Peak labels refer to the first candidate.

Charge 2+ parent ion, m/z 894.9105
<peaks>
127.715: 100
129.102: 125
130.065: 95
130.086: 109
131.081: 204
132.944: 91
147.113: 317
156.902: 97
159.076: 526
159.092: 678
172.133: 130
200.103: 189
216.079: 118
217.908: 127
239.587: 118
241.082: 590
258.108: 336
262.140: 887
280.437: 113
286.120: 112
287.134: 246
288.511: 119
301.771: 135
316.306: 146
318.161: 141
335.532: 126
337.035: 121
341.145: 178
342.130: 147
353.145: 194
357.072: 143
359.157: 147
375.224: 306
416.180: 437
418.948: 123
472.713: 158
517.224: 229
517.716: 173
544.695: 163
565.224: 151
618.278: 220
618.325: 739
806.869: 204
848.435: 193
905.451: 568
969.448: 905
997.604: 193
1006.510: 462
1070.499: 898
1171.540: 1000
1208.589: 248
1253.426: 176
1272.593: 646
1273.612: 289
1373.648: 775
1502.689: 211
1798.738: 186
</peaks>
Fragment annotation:
y(1)-H2O	129.102
y(1)-NH3	130.086
a(2)	131.081
y(1)	147.113
b(2)	159.076
Imm-W	159.092
internal AQ	200.103
internal QE	258.108
y(2)	262.140
b(3)	287.134
internal QET-H2O	341.145
internal QET	359.157
y(3)	375.224
b(4)	416.180
b(5)	517.224
b(6)	618.278
y(5)	618.325
y(14)-H2O^2	806.869
y(7)-CH4SO	848.435
y(8)-CH4SO	905.451
y(8)	969.448
y(9)	1070.499
y(10)	1171.540
y(11)-CH4SO	1208.589
y(11)	1272.593
y(12)	1373.648
y(13)	1502.689
Suggested sequence: SAQETTTTGFM[Oxidation]GWIDK, secure, 99%
Modified residues: oxidation on M11; Formula: C77H117N19O28S; Theoretical neutral mass: 1787.8036 Da; Mass error: +1.6 ppm; Intensity explained: 70%; Species: Candidatus Thiodictyon

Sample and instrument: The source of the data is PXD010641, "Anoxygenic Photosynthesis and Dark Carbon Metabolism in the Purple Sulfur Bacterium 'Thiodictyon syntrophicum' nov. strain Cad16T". This sample is of Candidatus Thiodictyon syntrophicum str. Cad16 origin. Sample details: strain: Cad16T; genome: GCA_002813775.1; material: cells from in situ dialysis bag culture; medium: autotrophic Pfennig's medium II; setting: Lake Cadagno chemocline, in situ. The proteins underwent trypsin digestion. Acquired on Q Exactive with HCD.